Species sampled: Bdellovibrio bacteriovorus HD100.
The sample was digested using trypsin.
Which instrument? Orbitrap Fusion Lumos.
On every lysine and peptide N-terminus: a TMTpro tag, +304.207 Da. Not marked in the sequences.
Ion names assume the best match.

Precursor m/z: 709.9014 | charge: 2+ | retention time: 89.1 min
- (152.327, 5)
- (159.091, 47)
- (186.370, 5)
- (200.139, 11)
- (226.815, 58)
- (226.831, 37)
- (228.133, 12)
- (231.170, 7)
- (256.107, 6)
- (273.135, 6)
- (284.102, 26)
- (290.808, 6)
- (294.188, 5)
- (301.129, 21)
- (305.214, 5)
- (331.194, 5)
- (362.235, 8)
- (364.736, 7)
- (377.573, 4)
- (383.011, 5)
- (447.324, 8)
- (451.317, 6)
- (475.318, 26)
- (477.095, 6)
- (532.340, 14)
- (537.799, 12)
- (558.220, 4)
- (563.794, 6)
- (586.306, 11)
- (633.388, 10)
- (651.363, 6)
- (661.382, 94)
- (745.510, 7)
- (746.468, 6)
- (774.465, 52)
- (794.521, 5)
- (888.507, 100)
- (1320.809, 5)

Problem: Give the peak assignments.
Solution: 231.17 y2 +LV; 362.24 b1 +G; 475.32 b2 +I; 532.34 b3 +G; 661.38 b4 +E; 774.47 b5 +I; 888.51 b6 +N; 447.32 a2; 633.39 a4; 746.47 a5; 200.14 internal IN-CO; 228.13 internal IN; 273.14 internal NW-CO; 301.13 internal NW; 159.09 immonium W; 305.21 cleaved tag

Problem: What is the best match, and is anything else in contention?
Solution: GIGEINWNLV
Reliability: 0.99
Other contenders: none

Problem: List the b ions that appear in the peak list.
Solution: b1, b2, b3, b4, b5 and b6.

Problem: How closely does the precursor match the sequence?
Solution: Computed m/z 709.9018, giving -0.5 ppm error.